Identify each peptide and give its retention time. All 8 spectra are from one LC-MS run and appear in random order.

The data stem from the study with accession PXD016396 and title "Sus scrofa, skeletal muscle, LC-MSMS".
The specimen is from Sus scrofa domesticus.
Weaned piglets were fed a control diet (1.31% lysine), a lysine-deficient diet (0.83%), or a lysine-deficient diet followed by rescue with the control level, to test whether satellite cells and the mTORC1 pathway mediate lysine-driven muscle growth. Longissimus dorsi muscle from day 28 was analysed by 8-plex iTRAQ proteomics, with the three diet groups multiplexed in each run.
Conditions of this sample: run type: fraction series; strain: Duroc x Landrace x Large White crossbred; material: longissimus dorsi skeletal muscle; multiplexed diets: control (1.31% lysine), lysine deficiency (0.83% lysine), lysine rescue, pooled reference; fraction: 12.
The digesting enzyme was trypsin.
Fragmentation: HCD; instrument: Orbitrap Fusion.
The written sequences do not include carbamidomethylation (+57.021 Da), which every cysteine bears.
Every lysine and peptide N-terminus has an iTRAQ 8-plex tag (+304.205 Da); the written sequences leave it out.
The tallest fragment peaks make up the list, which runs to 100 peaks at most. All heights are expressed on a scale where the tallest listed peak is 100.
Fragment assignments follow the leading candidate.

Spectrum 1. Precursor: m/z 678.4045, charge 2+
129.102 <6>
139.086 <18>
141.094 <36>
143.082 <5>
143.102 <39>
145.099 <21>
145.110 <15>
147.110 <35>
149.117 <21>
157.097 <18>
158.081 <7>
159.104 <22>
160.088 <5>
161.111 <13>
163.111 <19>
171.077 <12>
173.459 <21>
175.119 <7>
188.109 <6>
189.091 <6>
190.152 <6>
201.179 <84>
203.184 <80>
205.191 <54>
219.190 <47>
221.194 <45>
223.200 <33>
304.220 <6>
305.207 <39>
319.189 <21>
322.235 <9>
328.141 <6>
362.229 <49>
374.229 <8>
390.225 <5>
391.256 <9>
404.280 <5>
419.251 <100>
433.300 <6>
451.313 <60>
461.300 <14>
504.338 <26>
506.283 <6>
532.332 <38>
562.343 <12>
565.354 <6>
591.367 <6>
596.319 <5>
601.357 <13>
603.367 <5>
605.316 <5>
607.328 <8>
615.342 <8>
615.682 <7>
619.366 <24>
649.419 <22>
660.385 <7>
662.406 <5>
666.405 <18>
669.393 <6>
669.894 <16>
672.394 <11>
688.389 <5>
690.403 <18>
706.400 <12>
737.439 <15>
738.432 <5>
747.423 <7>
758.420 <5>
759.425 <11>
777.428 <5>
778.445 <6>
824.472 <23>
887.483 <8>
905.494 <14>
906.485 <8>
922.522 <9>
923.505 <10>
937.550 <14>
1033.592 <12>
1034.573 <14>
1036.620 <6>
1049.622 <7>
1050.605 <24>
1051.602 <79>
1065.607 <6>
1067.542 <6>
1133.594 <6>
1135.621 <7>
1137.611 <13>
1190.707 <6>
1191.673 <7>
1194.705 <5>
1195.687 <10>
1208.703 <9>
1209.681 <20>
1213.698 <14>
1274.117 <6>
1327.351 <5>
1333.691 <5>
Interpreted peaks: 451.313 [y1], 666.405 [y3], 737.439 [y4], 824.472 [y5], 937.550 [y6], 419.251 [b1], 532.332 [b2], 619.366 [b3], 690.403 [b4], 777.428 [b5], 905.494 [b6], 562.343 [y2-NH3], 601.357 [b3-H2O], 672.394 [b4-H2O], 759.425 [b5-H2O], 887.483 [b6-H2O], 391.256 [a1], 504.338 [a2], 591.367 [a3], 662.406 [a4], 669.393 [precursor-H2O++], 669.894 [precursor-NH3++]
Rank 1: NLSASQK
ID confidence: 0.98
Other contenders: none close
Recorded at 21.5 min

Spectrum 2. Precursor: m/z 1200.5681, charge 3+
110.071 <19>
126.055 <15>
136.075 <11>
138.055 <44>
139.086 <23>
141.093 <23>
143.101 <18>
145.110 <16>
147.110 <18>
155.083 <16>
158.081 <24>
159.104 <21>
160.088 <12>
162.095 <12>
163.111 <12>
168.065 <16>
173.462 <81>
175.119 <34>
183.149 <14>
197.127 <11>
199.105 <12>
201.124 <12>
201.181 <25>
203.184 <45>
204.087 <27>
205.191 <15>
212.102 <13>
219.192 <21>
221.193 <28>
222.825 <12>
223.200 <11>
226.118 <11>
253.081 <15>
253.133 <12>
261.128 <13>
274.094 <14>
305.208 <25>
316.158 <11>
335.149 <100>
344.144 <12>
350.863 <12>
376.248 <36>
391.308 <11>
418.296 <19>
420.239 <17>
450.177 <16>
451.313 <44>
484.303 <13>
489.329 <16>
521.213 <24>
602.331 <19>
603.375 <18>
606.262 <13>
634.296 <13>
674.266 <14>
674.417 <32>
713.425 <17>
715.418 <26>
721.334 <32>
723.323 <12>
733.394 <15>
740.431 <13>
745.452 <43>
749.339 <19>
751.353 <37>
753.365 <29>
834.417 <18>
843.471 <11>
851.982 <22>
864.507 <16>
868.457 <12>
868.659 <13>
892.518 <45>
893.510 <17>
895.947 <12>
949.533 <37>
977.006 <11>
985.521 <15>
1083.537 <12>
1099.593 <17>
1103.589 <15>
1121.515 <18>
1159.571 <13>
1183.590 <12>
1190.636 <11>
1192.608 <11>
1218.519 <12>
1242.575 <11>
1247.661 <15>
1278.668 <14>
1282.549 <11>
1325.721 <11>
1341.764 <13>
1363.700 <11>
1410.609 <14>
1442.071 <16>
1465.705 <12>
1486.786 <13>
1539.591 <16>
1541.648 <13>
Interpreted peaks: 175.119 [y1], 335.149 [y2], 450.177 [y3], 521.213 [y4], 634.296 [y5], 721.334 [y6], 834.417 [y7], 1121.515 [y10], 1410.609 [y12], 376.248 [b1], 489.329 [b2], 603.375 [b4], 674.417 [b5], 745.452 [b6], 892.518 [b7], 949.533 [b8], 1190.636 [b11], 1247.661 [b12], 212.102 [internal-GPG], 344.144 [internal-DEV]
Rank 1: ALGGAAFGPGSGPIM(ox)LDEVECEGTELSLADCR
ID confidence: 0.99
Other contenders: none close
Recorded at 65.7 min

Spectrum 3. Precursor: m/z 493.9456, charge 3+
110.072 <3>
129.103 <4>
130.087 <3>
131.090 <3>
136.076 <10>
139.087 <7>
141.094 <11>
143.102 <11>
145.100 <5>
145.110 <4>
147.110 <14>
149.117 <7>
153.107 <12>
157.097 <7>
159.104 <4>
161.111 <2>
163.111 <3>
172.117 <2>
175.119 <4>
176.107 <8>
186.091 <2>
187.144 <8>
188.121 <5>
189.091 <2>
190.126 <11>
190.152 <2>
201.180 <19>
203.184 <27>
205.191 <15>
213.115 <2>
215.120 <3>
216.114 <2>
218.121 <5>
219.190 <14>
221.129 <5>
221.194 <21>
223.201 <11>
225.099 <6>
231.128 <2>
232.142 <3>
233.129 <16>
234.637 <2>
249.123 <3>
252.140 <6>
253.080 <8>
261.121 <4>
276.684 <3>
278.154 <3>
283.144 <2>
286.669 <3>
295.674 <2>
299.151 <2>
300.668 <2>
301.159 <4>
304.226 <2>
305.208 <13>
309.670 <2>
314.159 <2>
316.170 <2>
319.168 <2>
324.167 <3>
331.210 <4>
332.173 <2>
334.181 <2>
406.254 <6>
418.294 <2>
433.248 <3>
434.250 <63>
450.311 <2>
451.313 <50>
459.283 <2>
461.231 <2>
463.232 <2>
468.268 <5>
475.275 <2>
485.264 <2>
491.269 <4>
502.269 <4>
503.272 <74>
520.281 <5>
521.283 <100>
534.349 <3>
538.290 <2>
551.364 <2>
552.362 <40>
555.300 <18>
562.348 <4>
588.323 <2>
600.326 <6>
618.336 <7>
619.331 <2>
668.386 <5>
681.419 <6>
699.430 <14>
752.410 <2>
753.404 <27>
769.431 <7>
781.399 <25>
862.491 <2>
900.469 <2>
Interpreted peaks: 451.313 [y1], 552.362 [y2], 276.684 [y2++], 699.430 [y3], 862.491 [y4], 434.250 [b1], 521.283 [b2], 618.336 [b3], 781.399 [b4], 534.349 [y2-H2O], 681.419 [y3-H2O], 503.272 [b2-H2O], 600.326 [b3-H2O], 406.254 [a1], 753.404 [a4], 221.129 [internal-FT-CO], 233.129 [internal-PY-CO], 249.123 [internal-FT], 261.121 [internal-PY], 136.076 [Imm-Y], 305.208 [intact tag]
Rank 1: ESPYFTK
ID confidence: 0.99
Other contenders: none close
Recorded at 37.2 min

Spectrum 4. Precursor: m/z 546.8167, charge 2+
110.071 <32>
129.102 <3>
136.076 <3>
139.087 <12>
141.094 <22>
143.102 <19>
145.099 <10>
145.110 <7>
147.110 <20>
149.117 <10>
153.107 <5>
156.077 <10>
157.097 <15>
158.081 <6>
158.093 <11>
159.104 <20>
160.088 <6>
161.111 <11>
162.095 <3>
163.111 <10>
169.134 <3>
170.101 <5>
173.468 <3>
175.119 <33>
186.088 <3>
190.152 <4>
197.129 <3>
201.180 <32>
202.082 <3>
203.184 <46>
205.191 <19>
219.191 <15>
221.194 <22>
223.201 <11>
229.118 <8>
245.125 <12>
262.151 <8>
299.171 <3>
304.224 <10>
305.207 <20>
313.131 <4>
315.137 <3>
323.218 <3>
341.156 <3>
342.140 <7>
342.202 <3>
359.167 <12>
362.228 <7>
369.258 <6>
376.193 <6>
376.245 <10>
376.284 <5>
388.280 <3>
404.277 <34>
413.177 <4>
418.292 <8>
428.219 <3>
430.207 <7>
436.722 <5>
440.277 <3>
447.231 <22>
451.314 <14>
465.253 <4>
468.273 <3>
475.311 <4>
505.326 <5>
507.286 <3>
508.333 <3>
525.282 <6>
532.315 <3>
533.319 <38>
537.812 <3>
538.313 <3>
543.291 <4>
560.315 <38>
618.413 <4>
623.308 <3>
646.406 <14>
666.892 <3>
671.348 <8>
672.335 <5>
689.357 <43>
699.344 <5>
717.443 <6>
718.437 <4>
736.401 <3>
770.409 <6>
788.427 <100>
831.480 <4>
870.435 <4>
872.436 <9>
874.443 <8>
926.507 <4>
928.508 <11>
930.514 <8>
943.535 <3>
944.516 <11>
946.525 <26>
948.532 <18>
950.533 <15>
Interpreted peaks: 175.119 [y1], 262.151 [y2], 376.193 [y3], 447.231 [y4], 560.315 [y5], 689.357 [y6], 404.277 [b1], 533.319 [b2], 646.406 [b3], 717.443 [b4], 831.480 [b5], 158.093 [y1-NH3], 245.125 [y2-NH3], 359.167 [y3-NH3], 430.207 [y4-NH3], 543.291 [y5-NH3], 671.348 [y6-H2O], 672.335 [y6-NH3], 376.284 [a1], 505.326 [a2], 618.413 [a3], 537.812 [precursor-H2O++], 538.313 [precursor-NH3++], 299.171 [internal-IAN]
Rank 1: VEIANSR
ID confidence: 0.99
Other contenders: none close
Recorded at 25.0 min

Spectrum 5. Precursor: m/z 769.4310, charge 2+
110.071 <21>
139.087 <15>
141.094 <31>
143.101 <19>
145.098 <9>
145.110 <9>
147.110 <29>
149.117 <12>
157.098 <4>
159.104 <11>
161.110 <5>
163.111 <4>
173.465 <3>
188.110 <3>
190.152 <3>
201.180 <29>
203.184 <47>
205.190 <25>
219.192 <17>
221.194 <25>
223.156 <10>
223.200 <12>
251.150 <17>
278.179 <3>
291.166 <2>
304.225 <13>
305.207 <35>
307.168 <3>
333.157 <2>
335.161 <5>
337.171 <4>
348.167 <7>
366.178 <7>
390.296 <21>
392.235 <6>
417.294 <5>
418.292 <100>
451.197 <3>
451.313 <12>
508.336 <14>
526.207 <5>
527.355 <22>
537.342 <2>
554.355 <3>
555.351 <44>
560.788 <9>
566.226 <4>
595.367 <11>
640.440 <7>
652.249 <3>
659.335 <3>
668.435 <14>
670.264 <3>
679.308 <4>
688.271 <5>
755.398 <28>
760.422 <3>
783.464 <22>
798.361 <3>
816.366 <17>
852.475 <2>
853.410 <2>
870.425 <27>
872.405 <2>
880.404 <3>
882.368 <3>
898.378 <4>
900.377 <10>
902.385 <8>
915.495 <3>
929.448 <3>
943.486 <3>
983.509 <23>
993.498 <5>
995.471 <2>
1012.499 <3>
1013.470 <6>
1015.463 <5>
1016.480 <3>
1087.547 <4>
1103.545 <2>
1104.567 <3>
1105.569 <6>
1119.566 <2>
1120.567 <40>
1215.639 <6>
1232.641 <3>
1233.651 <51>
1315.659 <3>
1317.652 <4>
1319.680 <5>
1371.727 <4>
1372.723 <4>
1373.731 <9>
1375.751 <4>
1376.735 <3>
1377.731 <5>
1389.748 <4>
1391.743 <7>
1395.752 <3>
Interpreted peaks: 451.313 [y1], 508.336 [y2], 595.367 [y3], 755.398 [y4], 870.425 [y5], 983.509 [y6], 1120.567 [y7], 560.788 [y7++], 418.292 [b1], 555.351 [b2], 668.435 [b3], 783.464 [b4], 392.235 [b4++], 943.486 [b5], 1087.547 [b7], 853.410 [y5-NH3], 1103.545 [y7-NH3], 537.342 [b2-H2O], 1012.499 [b6-H2O], 390.296 [a1], 527.355 [a2], 640.440 [a3], 915.495 [a5], 760.422 [precursor-H2O++], 366.178 [internal-HLD], 526.207 [internal-HLDC], 110.071 [Imm-H]
Rank 1: IHLDCSGK
ID confidence: 0.99
Other contenders: none close
Recorded at 27.9 min

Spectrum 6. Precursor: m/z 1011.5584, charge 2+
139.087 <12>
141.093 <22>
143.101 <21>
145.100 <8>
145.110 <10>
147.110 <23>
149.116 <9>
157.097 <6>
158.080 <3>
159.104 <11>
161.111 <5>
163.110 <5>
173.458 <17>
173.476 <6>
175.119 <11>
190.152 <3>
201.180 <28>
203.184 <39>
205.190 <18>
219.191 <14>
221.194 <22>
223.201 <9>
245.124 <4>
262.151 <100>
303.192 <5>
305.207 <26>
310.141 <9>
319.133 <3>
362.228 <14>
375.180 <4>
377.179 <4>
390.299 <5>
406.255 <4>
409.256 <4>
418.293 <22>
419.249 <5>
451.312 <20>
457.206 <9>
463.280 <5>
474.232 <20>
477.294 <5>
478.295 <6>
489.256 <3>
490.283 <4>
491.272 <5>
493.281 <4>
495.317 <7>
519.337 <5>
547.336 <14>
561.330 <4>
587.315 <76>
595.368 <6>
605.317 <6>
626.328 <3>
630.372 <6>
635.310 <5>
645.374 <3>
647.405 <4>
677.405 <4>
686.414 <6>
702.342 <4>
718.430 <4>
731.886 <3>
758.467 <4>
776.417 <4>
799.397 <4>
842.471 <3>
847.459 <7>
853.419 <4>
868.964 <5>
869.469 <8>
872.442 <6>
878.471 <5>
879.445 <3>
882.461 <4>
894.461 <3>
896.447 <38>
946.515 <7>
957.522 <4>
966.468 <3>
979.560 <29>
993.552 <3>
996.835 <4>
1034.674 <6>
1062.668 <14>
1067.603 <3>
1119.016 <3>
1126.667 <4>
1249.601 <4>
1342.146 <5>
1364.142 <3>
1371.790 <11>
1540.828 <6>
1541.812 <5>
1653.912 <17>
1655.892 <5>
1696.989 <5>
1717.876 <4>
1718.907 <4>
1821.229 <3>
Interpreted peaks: 175.119 [y1], 262.151 [y2], 377.179 [y3], 474.232 [y4], 587.315 [y5], 702.342 [y6], 799.397 [y7], 896.447 [y8], 418.293 [b1], 547.336 [b2], 1126.667 [b4], 245.124 [y2-NH3], 457.206 [y4-NH3], 1540.828 [y11-CH4SO], 630.372 [b3-CH4SO], 390.299 [a1], 979.560 [precursor-CH4SO++], 310.141 [internal-PPD]
Rank 1: LEM(ox)KPPDIPDSR
ID confidence: 0.99
Other contenders: none close
Recorded at 36.7 min

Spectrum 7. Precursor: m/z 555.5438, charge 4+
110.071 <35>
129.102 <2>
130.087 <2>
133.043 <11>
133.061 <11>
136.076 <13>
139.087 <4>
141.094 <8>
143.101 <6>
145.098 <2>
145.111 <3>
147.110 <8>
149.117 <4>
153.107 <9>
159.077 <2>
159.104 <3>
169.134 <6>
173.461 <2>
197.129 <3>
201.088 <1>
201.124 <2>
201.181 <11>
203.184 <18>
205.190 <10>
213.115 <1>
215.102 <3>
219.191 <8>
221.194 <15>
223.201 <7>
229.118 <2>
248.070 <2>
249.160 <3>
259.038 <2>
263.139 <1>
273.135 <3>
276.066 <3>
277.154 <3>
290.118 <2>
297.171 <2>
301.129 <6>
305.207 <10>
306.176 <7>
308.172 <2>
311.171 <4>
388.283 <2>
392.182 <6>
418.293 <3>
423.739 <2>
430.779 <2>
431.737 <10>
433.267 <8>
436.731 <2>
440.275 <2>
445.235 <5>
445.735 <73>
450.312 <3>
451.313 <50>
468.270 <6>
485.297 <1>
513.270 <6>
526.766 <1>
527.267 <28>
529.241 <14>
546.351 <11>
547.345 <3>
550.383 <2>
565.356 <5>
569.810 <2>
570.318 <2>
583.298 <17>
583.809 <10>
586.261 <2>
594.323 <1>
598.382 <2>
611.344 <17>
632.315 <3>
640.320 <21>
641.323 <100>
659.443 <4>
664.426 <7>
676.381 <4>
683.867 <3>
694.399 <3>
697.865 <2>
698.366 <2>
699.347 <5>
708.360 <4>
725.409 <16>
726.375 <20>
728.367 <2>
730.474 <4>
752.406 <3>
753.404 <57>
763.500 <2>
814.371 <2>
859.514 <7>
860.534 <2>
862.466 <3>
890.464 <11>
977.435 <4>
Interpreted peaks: 451.313 [y1], 611.344 [y2], 306.176 [y2++], 726.375 [y3], 468.270 [b1], 583.298 [b2], 640.320 [b3], 753.404 [b4], 890.464 [b5], 445.735 [b5++], 527.267 [b6++], 583.809 [b7++], 641.323 [b8++], 697.865 [b9++], 594.323 [y2-NH3], 708.360 [y3-H2O], 436.731 [b5-H2O++], 632.315 [b8-H2O++], 440.275 [a1], 725.409 [a4], 862.466 [a5], 201.124 [internal-LD-CO], 215.102 [internal-VD], 229.118 [internal-LD], 248.070 [internal-DC-CO], 249.160 [internal-YL-CO], 273.135 [internal-HY-CO], 276.066 [internal-DC], 277.154 [internal-YL], 301.129 [internal-HY], 308.172 [internal-GIH], 392.182 [internal-YLD], 529.241 [internal-HYLD], 110.071 [Imm-H], 133.043 [Imm-C(cam)], 136.076 [Imm-Y], 698.366 [b9++ isotope]
Rank 1: YDGIHYLDIVDCK
ID confidence: 0.99
Other contenders: none close
Recorded at 56.9 min

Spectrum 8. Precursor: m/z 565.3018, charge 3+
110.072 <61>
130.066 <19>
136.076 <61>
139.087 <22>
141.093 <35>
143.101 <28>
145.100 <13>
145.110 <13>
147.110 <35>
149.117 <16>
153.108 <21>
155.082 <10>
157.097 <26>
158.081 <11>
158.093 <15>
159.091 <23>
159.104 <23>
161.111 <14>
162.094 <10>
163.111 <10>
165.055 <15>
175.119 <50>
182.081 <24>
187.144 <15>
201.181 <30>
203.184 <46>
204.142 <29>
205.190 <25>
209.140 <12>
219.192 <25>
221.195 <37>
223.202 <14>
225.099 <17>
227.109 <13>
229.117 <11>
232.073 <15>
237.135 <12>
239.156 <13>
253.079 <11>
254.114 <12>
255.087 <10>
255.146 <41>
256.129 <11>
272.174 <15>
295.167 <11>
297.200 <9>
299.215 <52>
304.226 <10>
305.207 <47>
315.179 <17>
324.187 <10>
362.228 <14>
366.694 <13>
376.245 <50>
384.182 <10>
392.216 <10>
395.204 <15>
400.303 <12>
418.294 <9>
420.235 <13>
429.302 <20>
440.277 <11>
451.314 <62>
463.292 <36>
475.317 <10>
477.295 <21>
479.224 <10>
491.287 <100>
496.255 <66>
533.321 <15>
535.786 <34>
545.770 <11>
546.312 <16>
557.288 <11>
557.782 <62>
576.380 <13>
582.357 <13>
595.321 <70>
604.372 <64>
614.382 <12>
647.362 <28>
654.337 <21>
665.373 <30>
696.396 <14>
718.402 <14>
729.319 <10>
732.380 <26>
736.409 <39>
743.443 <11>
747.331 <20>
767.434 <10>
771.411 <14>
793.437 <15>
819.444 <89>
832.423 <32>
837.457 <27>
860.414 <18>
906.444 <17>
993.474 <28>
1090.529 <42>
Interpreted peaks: 175.119 [y1], 395.204 [y3], 496.255 [y4], 595.321 [y5], 732.380 [y6], 366.694 [y6++], 906.444 [y8], 993.474 [y9], 1090.529 [y10], 545.770 [y10++], 491.287 [b1], 604.372 [b2], 158.093 [y1-NH3], 479.224 [y4-NH3], 576.380 [a2], 110.072 [Imm-H], 136.076 [Imm-Y], 159.091 [Imm-W]
Rank 1: WLPSSSHVTGYR
ID confidence: 0.99
Other contenders: none close
Recorded at 41.1 min